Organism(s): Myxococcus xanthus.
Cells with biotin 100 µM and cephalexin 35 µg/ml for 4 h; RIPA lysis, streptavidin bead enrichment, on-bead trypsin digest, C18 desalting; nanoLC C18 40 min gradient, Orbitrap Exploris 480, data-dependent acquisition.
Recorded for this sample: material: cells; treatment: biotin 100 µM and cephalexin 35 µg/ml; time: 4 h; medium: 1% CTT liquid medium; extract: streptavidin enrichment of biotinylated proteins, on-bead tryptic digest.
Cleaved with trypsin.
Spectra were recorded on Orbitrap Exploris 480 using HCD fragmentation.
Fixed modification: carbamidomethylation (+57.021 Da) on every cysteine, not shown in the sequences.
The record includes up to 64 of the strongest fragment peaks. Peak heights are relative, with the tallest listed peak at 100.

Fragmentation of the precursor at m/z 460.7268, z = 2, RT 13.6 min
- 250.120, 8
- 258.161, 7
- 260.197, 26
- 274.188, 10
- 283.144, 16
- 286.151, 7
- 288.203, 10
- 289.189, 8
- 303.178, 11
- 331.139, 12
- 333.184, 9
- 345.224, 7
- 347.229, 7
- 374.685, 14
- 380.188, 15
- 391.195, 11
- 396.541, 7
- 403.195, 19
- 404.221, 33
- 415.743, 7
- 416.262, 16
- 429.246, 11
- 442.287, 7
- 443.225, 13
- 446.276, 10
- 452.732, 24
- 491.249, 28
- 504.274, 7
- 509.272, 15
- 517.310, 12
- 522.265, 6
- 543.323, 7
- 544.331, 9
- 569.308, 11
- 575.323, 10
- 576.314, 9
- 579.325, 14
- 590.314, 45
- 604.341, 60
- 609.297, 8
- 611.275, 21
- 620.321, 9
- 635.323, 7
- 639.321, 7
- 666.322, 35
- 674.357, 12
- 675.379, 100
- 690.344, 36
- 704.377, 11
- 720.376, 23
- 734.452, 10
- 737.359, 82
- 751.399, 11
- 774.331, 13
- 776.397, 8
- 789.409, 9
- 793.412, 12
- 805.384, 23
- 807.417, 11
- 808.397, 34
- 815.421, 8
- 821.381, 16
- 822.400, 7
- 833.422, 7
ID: SGWVSDAAK
Confidence in the match: 0.99
Other candidates: none in contention
Modified residues: none; Theoretical neutral mass: 919.4399 Da; Precursor mass error: -1.0 ppm; Matched intensity: 16%; Cleavages seen: 7 of 8; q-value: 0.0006; Protein: Patatin (HNV28_07855, A0A7Y4MR87); Location: 349-357; Neutral mass: 919.439 Da; Order taken from the database: none
Assigned peaks:
- y3+, 289.189
- b3+, 331.139
- y7-NH3++, 380.188
- y4+, 404.221
- y5+, 491.249
- y6+, 590.314
- b8+, 774.331
- y7+, 776.397
- y8+, 833.422